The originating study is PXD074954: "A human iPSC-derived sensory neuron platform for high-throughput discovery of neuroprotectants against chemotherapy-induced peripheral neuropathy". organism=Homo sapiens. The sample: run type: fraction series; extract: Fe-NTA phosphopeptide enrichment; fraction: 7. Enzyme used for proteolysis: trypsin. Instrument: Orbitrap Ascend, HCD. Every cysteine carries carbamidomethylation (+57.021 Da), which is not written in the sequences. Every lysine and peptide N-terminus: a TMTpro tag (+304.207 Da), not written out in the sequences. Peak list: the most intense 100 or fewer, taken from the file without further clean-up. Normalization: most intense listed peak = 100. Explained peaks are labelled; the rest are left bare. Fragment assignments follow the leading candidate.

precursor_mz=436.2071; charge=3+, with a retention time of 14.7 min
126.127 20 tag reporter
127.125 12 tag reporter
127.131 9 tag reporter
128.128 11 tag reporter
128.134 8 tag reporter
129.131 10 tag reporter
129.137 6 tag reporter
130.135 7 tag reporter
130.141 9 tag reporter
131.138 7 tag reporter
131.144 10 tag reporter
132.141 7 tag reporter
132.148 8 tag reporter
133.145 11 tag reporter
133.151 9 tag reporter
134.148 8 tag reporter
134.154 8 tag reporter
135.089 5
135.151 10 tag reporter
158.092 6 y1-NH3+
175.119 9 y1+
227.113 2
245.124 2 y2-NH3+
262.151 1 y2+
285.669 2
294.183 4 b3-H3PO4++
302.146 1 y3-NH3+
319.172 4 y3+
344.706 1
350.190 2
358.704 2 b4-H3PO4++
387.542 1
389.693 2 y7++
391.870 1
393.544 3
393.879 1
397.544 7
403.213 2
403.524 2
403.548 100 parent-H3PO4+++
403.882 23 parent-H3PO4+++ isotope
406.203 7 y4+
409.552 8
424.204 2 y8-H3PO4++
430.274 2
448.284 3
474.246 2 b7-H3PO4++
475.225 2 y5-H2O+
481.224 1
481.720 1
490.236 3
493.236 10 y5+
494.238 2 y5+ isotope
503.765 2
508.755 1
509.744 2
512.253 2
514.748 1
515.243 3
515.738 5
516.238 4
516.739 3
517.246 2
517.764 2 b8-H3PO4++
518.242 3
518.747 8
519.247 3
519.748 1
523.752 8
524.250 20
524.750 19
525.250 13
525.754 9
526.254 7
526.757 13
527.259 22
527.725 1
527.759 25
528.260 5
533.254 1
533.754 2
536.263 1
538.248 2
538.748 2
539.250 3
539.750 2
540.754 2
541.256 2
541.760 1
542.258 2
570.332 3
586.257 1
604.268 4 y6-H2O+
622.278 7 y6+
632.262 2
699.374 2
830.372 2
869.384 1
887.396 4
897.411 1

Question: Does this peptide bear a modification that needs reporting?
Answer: Yes: phosphorylation on S2.

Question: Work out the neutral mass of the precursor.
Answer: M = (m/z − 1.00728) × 3 = 1305.599 Da.

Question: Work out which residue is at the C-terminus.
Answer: R, that is, arginine.

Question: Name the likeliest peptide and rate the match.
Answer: GS(ph)RESSGSR - very high

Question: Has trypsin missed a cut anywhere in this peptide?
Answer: 1; cleavage was missed after R3.

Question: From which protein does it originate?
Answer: Bcl-2-associated transcription factor 1 (BCLAF1, Q9NYF8), residues 713 to 721.

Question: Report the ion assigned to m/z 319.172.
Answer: Ion: y3+. m/z: 319.172. Corresponds to the last 3 residues (GSR), charge 1+.

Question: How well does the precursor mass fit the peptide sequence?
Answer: Theoretical m/z = 436.2072, thus error = -0.3 ppm.